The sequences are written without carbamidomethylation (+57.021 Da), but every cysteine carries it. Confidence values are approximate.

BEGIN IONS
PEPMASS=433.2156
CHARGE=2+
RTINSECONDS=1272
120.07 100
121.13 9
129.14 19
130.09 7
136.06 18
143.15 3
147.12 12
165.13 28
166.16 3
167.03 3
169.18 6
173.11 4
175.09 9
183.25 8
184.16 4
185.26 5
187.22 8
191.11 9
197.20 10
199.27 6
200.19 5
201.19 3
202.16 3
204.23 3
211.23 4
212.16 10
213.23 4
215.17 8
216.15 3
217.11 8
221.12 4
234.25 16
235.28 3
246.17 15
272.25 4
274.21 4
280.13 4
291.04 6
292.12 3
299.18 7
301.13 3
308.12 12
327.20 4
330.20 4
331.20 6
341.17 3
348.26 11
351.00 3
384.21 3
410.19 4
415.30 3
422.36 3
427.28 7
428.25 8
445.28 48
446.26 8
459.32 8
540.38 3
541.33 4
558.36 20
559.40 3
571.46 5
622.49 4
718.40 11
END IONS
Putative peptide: FCLPNSK [very high]
Elemental formula: C38H60N10O11S
Monoisotopic mass: 864.4164 Da
Precursor error: +0.3 ppm
Matched intensity: 35%
Bond coverage: 6 of 6
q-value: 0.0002
Source protein: ATP-dependent Clp protease proteolytic subunit (clpP, P57547)
Location: 127-133
Measured neutral mass: 864.417 Da
Order taken from the database: none
Ion assignments: 147.12 (y1 +K); 234.25 (y2 +S); 348.26 (y3 +N); 445.28 (y4 +P); 558.36 (y5 +L); 718.40 (y6 +C); 308.12 (b2 +FC); 129.14 (y1-H2O); 217.11 (y2-NH3); 330.20 (y3-H2O); 331.20 (y3-NH3); 427.28 (y4-H2O); 428.25 (y4-NH3); 540.38 (y5-H2O); 541.33 (y5-NH3); 280.13 (a2); 446.26 (y4 iso1); 559.40 (y5 iso1)

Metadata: The analysed material came from Buchnera aphidicola str. APS (Acyrthosiphon pisum). The sample was digested using trypsin. The peptides were measured on Orbitrap Fusion. Fragment tolerance: 0.5 m/z.